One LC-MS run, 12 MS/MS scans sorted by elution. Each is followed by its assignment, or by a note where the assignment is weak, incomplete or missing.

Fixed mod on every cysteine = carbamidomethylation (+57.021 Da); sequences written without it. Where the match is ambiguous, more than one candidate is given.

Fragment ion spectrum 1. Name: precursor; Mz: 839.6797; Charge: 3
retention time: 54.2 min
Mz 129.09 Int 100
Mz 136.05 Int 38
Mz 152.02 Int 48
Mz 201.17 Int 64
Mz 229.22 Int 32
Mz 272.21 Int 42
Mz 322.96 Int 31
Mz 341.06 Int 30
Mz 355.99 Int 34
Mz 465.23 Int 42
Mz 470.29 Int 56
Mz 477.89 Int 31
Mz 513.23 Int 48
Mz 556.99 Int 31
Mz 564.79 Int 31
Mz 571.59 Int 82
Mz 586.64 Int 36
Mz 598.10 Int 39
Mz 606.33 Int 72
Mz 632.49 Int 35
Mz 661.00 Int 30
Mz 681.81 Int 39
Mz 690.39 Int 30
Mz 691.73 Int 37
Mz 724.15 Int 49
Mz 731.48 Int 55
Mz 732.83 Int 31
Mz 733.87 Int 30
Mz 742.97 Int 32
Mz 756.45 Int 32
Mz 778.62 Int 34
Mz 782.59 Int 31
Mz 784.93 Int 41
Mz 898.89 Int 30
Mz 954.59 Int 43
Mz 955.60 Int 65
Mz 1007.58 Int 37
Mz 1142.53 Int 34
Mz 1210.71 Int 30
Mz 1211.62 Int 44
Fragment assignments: 341.06 (y3 +HGK) | 470.29 (y4 +E) | 1211.62 (y10) | 606.33 (y10++) | 898.89 (y15++) | 229.22 (b2 +VE) | 129.09 (y1-H2O) | 201.17 (a2)
Possible sequences:
1) VEFTKDDDEEPS[+79.9663]DSEDKEHGK via the M+1 peak	toss-up, 55%
2) VEFTKDDDEEPSDS[+79.9663]EDKEHGK via the M+1 peak	long shot, 25%
3) VEFT[+79.9663]KDDDEEPSDSEDKEHGK via the M+1 peak	long shot, 5%
Localization is not certain.

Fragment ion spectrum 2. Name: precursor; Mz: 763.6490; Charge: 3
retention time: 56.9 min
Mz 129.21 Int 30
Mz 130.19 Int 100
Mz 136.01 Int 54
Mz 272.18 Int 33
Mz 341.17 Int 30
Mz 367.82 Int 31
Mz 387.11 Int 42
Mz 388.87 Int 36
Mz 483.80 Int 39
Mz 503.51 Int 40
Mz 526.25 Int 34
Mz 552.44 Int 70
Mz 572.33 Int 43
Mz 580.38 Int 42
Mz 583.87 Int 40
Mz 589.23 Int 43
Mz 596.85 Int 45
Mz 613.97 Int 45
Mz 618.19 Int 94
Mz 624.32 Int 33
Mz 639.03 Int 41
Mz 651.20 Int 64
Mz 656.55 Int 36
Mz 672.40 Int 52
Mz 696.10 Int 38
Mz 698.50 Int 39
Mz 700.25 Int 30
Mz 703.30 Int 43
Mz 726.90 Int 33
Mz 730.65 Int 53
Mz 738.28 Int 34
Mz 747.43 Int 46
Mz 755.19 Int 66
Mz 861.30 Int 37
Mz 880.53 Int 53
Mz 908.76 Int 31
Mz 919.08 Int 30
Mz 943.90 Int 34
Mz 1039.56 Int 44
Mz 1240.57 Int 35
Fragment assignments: 618.19 (y5) | 755.19 (y6 +H) | 656.55 (y10++) | 580.38 (b12-H3PO4++) | 730.65 (precursor-H3PO4+++)
Possible sequences:
1) GGDSNDSTKNNS[+79.9663]FEHDNLEK via the M+1 peak	toss-up, 45%
2) GGDSNDS[+79.9663]TKNNSFEHDNLEK via the M+1 peak	long shot, 25%
3) GGDSNDST[+79.9663]KNNSFEHDNLEK via the M+1 peak	long shot, 10%
4) GGDS[+79.9663]NDSTKNNSFEHDNLEK via the M+1 peak	long shot, 10%
Localization is not certain.

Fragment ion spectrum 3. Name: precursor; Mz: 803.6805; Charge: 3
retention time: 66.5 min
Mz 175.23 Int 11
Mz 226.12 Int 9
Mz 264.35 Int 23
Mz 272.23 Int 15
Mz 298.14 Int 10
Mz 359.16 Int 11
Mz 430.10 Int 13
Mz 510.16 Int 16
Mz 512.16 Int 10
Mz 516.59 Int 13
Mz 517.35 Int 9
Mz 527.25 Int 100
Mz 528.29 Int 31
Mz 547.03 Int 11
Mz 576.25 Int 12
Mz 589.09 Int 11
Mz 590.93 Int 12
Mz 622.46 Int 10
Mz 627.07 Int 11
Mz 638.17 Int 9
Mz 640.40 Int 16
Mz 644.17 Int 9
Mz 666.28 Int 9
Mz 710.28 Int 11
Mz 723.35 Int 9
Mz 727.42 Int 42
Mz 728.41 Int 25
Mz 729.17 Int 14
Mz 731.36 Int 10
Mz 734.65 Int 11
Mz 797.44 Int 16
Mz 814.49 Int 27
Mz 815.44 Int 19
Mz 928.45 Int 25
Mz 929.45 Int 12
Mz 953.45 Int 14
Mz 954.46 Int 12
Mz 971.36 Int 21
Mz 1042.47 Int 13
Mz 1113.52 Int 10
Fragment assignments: 175.23 (y1 +R) | 272.23 (y2 +P) | 359.16 (y3 +S) | 430.10 (y4 +A) | 527.25 (y5 +P) | 264.35 (y5++) | 640.40 (y6 +L) | 727.42 (y7 +S) | 814.49 (y8 +S) | 928.45 (y9 +N) | 1042.47 (y10 +N) | 1113.52 (y11 +A) | 627.07 (b6) | 971.36 (b10-H3PO4) | 710.28 (b7-H2O or y7-NH3) | 528.29 (y5 M+1) | 929.45 (y9 M+1)
Possible sequences:
1) SDESAHTSSS[+79.9663]PEANNSSLPASPR via the M+1 peak	likely, 75%
2) SDESAHTSS[+79.9663]SPEANNSSLPASPR via the M+1 peak	long shot, 15%
Localization is not certain.

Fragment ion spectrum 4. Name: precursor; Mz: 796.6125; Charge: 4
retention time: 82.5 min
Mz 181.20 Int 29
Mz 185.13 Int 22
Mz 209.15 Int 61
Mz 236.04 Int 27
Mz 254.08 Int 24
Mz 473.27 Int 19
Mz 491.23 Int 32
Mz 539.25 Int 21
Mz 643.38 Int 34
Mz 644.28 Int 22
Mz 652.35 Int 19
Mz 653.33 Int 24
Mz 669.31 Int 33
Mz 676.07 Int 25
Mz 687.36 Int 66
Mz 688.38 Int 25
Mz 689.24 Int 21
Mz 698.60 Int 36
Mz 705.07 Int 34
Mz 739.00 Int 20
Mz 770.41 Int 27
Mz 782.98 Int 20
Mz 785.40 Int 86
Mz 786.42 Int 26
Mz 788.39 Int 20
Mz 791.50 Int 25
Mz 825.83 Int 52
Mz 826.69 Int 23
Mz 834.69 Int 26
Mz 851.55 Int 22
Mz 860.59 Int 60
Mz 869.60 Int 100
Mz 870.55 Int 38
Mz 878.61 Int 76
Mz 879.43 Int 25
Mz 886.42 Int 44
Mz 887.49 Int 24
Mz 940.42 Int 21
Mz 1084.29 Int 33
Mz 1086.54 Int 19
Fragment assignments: 785.40 (y7) | 886.42 (y8 +T) | 1086.54 (y10 +SL) | 209.15 (b2 +HA) | 653.33 (b6) | 940.42 (b9 +SIS) | 539.25 (b10++ +H) | 676.07 (b13++ +TGN[+0.9840]) | 791.50 (b16++ +GSS) | 878.61 (b18++ +SS) | 491.23 (y5-H3PO4) | 687.36 (y7-H3PO4) | 788.39 (y8-H3PO4) | 869.60 (b18-H2O++) | 1084.29 (b23-H2O++) | 181.20 (a2) | 786.42 (y7 M+1) | 887.49 (y8 M+1)
Possible sequences:
1) HALSEDSISHTGN[+0.9840]GSSSSPSSASLTPVTSSS[+79.9663]K	very likely, 90%

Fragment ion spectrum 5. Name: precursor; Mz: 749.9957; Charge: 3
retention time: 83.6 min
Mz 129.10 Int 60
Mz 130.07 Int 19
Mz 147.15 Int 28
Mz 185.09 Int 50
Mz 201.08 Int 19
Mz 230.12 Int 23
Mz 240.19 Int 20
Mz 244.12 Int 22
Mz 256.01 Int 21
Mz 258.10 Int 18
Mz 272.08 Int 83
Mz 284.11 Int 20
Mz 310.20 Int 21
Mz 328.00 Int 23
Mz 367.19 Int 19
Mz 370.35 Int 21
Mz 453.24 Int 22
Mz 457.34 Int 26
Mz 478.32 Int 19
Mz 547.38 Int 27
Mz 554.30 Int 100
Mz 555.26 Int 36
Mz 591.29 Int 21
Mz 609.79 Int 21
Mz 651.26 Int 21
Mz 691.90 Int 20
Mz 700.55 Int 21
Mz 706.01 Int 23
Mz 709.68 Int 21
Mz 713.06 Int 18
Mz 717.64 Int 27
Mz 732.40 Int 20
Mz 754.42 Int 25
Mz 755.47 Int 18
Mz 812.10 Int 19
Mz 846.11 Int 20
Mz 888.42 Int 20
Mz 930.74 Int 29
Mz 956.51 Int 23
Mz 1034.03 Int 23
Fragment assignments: 457.34 (y4) | 554.30 (y5 +P) | 754.42 (y7 +SI) | 956.51 (y9 +DS) | 547.38 (y10++ +H) | 201.08 (b2-H3PO4) | 272.08 (b3-H3PO4) | 555.26 (y5 M+1)
Possible sequences:
1) S[+79.9663]MAQQLNDADHDSSIPPGQR via the M+1 peak	very likely, 90%

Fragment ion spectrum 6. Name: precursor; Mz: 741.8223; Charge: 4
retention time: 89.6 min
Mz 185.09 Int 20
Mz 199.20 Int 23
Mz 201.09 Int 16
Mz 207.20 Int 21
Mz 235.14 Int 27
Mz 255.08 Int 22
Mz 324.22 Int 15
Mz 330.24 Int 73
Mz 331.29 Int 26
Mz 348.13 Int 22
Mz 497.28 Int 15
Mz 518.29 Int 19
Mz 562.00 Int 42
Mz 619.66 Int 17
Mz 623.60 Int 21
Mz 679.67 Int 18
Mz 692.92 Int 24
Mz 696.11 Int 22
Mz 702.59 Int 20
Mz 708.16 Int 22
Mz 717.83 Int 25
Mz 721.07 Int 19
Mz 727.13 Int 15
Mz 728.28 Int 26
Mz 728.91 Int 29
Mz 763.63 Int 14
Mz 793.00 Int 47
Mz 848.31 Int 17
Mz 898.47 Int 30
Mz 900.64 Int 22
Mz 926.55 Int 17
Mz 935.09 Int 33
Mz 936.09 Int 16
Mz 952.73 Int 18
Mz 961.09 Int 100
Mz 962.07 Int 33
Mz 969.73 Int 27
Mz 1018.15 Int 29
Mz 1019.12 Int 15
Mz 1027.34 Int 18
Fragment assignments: 497.28 (y4) | 898.47 (y8) | 518.29 (y9++ +H) | 562.00 (y10++ +S) | 692.92 (y12++ +FD) | 728.28 (y13++ +A) | 793.00 (y14++ +E) | 900.64 (y16++ +SQ) | 235.14 (b2 +FS) | 348.13 (b3 +I) | 935.09 (y17-H3PO4++) | 330.24 (b3-H2O) | 207.20 (a2) | 1027.34 (y18++ or y19-H3PO4++)
Possible sequences:
1) FSIIAGGS[+79.9663]PSS[+79.9663]SQEAFDSHGNTEHGRK via the M+1 peak	toss-up, 40%
2) FSIIAGGS[+79.9663]PS[+79.9663]SSQEAFDSHGNTEHGRK via the M+1 peak	long shot, 20%
3) FSIIAGGS[+79.9663]PSSS[+79.9663]QEAFDSHGNTEHGRK via the M+1 peak	long shot, 20%
4) FSIIAGGSPS[+79.9663]S[+79.9663]SQEAFDSHGNTEHGRK via the M+1 peak	long shot, 10%
Localization is not certain.

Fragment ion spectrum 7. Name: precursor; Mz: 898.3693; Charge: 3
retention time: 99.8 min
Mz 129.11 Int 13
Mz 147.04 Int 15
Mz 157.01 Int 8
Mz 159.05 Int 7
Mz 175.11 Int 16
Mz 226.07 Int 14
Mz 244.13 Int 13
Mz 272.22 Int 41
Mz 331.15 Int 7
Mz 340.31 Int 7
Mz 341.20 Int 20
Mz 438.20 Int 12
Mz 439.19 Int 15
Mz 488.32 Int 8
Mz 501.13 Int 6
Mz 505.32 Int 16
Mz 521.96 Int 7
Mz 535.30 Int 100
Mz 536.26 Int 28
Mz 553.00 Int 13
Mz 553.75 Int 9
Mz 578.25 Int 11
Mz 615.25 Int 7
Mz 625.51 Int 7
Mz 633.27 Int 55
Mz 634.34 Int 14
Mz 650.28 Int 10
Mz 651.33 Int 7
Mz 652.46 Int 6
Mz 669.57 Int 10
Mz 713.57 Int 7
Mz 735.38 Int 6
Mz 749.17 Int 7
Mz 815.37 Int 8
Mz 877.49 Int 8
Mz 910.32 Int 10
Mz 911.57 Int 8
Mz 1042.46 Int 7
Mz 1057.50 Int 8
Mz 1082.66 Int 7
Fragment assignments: 175.11 (y1 +R) | 272.22 (y2 +P) | 439.19 (y3 +S[+79.9663]) | 536.26 (y4 +P) | 633.27 (y5 +P) | 877.49 (y7 +ED) | 341.20 (y3-H3PO4) | 438.20 (y4-H3PO4) | 535.30 (y5-H3PO4) | 650.28 (y6-H3PO4) | 910.32 (y8-H3PO4) | 1082.66 (y10-H3PO4) | 157.01 (b2-H3PO4) | 244.13 (b3-H3PO4) | 331.15 (b4-H3PO4) | 1057.50 (b11-H3PO4) | 578.25 (b11++ or b12-H3PO4++)
Possible sequences:
1) SS[+79.9663]SSTSLNSHSPLM[+15.9949]TAMEDPPS[+79.9663]PR via the M+1 peak	long shot, 30%
2) S[+79.9663]SSSTSLNSHSPLM[+15.9949]TAMEDPPS[+79.9663]PR via the M+1 peak	long shot, 25%
3) SSSSTS[+79.9663]LNSHSPLM[+15.9949]TAMEDPPS[+79.9663]PR via the M+1 peak	long shot, 10%
4) SSSSTSLNSHS[+79.9663]PLM[+15.9949]TAMEDPPS[+79.9663]PR via the M+1 peak	long shot, 10%
Localization is not certain.

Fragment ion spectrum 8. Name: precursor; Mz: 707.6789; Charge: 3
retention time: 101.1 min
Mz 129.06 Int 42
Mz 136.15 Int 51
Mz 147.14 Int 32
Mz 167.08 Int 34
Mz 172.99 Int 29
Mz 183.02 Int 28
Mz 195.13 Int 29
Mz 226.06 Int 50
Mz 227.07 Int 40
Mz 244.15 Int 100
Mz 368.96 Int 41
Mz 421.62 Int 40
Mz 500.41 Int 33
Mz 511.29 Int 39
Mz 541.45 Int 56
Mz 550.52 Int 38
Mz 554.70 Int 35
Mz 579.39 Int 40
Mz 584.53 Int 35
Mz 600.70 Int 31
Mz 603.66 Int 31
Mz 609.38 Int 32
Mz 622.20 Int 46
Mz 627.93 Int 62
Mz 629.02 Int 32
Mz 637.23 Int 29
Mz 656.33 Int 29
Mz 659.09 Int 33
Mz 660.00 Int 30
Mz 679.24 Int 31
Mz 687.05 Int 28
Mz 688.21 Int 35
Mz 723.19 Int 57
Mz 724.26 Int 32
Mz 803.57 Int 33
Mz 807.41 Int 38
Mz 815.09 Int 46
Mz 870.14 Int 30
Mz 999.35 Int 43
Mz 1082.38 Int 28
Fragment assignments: 147.14 (y1 +K) | 244.15 (y2 +P) | 807.41 (y7) | 511.29 (y9++ +NV) | 579.39 (y10++ +H) | 627.93 (y11++ +P) | 815.09 (y15++) | 550.52 (b10++) | 129.06 (y1-H2O) | 226.06 (y2-H2O) | 637.23 (b7-H3PO4) | 1082.38 (b10-H2O)
Possible sequences:
1) NS[+79.9663]PLGDAMPHNVHLAELPK via the M+1 peak	very likely, 90%

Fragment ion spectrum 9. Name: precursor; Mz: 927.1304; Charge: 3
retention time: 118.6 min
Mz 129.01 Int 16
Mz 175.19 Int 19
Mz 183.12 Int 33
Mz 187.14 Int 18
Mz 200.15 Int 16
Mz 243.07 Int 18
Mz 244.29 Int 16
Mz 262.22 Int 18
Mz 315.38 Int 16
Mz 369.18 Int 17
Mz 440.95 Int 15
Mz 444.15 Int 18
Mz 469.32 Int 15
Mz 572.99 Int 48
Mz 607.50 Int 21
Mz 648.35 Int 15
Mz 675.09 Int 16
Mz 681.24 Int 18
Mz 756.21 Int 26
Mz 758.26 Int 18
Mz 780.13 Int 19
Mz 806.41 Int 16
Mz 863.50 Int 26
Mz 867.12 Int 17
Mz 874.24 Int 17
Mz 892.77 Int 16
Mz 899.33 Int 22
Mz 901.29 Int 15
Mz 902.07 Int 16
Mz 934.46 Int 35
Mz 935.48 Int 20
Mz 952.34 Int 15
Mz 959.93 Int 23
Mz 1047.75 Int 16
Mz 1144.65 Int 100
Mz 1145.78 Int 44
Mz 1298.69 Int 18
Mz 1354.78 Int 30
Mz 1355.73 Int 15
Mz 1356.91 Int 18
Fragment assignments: 175.19 (y1 +R) | 262.22 (y2 +S) | 648.35 (y6) | 863.50 (y8 +SQ) | 934.46 (y9 +A) | 1047.75 (y10 +L) | 1144.65 (y11 +P) | 572.99 (y11++) | 1354.78 (y13 +PL) | 874.24 (b17-H3PO4++) | 1145.78 (y11 M+1) | 1355.73 (y13 M+1)
Possible sequences:
1) RTYS[+79.9663]FSSSVSGNAPLPLASQSSLVSR via the M+1 peak	long shot, 20%
2) RTYSFS[+79.9663]SSVSGNAPLPLASQSSLVSR via the M+1 peak	long shot, 15%
3) RTYSFSS[+79.9663]SVSGNAPLPLASQSSLVSR via the M+1 peak	long shot, 15%
4) RTYSFSSSVS[+79.9663]GNAPLPLASQSSLVSR via the M+1 peak	long shot, 10%
Localization is not certain.

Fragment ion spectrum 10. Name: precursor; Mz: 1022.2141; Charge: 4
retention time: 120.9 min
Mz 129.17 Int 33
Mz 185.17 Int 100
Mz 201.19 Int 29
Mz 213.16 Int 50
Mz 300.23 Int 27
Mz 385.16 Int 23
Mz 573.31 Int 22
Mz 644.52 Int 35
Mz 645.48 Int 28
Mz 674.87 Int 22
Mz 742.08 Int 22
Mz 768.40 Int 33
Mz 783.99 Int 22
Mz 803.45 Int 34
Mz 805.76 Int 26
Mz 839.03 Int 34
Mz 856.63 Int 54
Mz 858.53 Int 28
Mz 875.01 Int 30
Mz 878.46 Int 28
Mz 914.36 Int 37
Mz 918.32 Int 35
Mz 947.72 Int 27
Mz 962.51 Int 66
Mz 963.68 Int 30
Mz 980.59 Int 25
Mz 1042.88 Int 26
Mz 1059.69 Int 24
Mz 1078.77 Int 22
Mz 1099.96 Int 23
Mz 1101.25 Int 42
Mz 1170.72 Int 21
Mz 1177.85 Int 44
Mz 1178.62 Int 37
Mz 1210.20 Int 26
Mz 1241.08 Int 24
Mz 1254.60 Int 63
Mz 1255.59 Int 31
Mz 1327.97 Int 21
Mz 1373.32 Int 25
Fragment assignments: 768.40 (y6) | 1254.60 (y10) | 1177.85 (y20++) | 1327.97 (y24++) | 213.16 (b2 +VL) | 300.23 (b3 +S) | 1059.69 (b21++) | 129.17 (y1-H2O) | 878.46 (y7-H2O) | 1241.08 (b25-H3PO4++) | 185.17 (a2) | 856.63 (b8 or y23+++) | 1255.59 (y10 M+1)
Possible sequences:
1) VLSDSLKLPS[+79.9663]PTLSAAAGVDDCDGEDHPTCQNCFTVK via the M+1 peak	likely, 65%
2) VLSDSLKLPSPTLS[+79.9663]AAAGVDDCDGEDHPTCQNCFTVK via the M+1 peak	long shot, 10%
3) VLSDSLKLPSPT[+79.9663]LSAAAGVDDCDGEDHPTCQNCFTVK via the M+1 peak	long shot, 5%
Localization is not certain.

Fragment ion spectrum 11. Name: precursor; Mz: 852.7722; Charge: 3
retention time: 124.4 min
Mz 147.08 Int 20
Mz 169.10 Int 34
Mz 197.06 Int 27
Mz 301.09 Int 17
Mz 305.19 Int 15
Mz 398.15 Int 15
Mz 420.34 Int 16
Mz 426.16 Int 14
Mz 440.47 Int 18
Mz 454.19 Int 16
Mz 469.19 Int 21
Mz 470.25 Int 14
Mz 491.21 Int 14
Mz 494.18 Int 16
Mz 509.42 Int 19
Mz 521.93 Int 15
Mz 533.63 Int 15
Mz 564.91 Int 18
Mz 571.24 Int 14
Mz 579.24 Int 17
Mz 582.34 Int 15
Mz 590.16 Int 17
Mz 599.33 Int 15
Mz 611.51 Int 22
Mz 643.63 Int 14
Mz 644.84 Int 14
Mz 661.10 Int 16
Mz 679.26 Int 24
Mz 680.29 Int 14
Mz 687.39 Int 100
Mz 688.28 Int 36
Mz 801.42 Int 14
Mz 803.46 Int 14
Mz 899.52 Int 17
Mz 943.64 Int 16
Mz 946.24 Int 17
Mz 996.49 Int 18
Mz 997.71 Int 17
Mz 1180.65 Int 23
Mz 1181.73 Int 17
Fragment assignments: 147.08 (y1 +K) | 305.19 (y3 +AS) | 420.34 (y4 +D) | 491.21 (y5 +A) | 590.16 (y6 +V) | 687.39 (y7 +P) | 899.52 (y9 +VI) | 996.49 (y10 +P) | 1180.65 (y12 +PS) | 599.33 (b7) | 169.10 (b2-NH3) | 398.15 (b5-NH3) | 469.19 (b6-NH3) | 679.26 (b15-H2O++ or b8-NH3) | 1181.73 (y12 M+1)
Possible sequences:
1) NATGAAIPVAGPSST[+79.9663]PSPVIPVADASK via the M+1 peak	toss-up, 50%
2) NATGAAIPVAGPSS[+79.9663]TPSPVIPVADASK via the M+1 peak	long shot, 20%
3) NATGAAIPVAGPS[+79.9663]STPSPVIPVADASK via the M+1 peak	long shot, 15%
Localization is not certain.

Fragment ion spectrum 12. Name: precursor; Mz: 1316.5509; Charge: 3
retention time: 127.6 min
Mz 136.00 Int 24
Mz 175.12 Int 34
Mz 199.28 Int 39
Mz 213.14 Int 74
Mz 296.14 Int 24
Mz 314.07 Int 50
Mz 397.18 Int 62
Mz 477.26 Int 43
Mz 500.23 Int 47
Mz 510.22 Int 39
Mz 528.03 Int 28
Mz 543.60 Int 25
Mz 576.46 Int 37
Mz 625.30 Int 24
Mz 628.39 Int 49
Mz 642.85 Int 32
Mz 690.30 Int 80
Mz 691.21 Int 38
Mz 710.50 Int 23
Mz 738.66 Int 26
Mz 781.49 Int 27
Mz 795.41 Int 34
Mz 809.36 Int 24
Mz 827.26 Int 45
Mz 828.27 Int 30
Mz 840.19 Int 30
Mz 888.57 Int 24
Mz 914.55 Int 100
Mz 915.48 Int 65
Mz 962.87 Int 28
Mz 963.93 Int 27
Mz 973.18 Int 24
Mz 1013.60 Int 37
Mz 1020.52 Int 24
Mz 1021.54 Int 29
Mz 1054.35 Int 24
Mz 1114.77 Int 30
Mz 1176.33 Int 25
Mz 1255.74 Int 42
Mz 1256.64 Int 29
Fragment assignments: 175.12 (y1 +R) | 477.26 (y4 +NTS) | 576.46 (y5 +V) | 690.30 (y6 +N) | 914.55 (y8 +SH) | 1013.60 (y9 +V) | 1255.74 (y12 +GNA) | 738.66 (y14++ +GY) | 795.41 (y15++ +N) | 973.18 (y26+++) | 809.36 (y7-H2O) | 199.28 (a2) | 296.14 (a3) | 628.39 (y12++ or b11++) | 827.26 (y7 or y23-H3PO4+++) | 136.00 (Imm-Y) | 691.21 (y6 M+1) | 915.48 (y8 M+1) | 1256.64 (y12 M+1)
Possible sequences:
1) LLPDTTLNYGS[+79.9663]DEES[+79.9663]DNGEFNGYGNAVSHNVNTSR via the M+1 peak	long shot, 15%
2) LLPDTT[+79.9663]LNYGSDEES[+79.9663]DNGEFNGYGNAVSHNVNTSR via the M+1 peak	long shot, 15%
3) LLPDT[+79.9663]TLNYGSDEES[+79.9663]DNGEFNGYGNAVSHNVNTSR via the M+1 peak	long shot, 10%
4) LLPDTT[+79.9663]LNYGS[+79.9663]DEESDNGEFNGYGNAVSHNVNTSR via the M+1 peak	long shot, 10%
Localization is not certain.

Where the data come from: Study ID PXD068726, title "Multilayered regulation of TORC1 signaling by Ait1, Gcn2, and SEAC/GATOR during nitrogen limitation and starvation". The material is from Saccharomyces cerevisiae. Proteolysis was carried out with trypsin. Mass spectrometer used: Orbitrap Fusion Lumos. Fragment tolerance: 0.5 m/z.